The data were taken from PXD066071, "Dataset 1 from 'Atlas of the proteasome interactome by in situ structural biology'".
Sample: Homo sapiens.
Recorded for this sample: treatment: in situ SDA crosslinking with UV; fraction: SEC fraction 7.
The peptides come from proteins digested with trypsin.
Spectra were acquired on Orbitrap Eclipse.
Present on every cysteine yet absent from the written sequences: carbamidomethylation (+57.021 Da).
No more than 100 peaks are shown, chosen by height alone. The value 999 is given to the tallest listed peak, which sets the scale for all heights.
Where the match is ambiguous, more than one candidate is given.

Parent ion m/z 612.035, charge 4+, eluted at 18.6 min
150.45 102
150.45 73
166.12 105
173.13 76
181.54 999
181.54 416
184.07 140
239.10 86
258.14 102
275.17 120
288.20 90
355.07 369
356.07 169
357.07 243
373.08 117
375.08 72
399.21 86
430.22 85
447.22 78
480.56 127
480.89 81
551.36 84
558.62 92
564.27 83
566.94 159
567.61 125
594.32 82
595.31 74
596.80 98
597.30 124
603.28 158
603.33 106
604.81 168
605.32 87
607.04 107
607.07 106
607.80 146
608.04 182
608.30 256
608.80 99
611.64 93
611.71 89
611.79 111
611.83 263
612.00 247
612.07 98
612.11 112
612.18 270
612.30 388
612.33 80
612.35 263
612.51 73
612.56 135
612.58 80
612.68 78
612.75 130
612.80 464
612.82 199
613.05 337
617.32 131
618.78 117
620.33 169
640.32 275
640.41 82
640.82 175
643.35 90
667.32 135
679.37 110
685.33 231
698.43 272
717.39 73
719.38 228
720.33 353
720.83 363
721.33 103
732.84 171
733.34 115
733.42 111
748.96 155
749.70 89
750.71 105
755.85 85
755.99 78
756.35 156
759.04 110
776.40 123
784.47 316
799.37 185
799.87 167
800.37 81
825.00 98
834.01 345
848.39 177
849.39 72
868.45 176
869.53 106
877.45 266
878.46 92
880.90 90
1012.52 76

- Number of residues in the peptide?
  Peptide length = 22 residues.

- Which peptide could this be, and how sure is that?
  SHLM(+15.99)SLYSACSSEVPHGPVDQK [98%]

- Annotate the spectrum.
  - y2-NH3, 258.14
- y2, 275.17
- y8-H2O²⁺, 430.22
- y13³⁺, 480.56
- y13³⁺ iso1, 480.89
- y11²⁺, 596.80
- y11²⁺ iso1, 597.30
- PHGPVD internal, 603.28
- y12²⁺, 640.32
- y12²⁺ iso1, 640.82
- y6, 643.35
- b6-H2O, 667.32
- b6, 685.33
- y13²⁺, 720.33
- y13²⁺ iso1, 720.83
- y13²⁺ iso2, 721.33
- y14²⁺, 755.85
- y15²⁺, 799.37
- y15²⁺ iso1, 799.87
- y15²⁺ iso2, 800.37
- b7, 848.39
- b7 iso1, 849.39
- y8, 877.45
- y8 iso1, 878.46
- y16²⁺, 880.90

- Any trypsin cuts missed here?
  The peptide contains none.

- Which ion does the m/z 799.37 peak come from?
  m/z 799.37, ion y15²⁺, the last 15 residues (SACSSEVPHGPVDQK), charge 2+.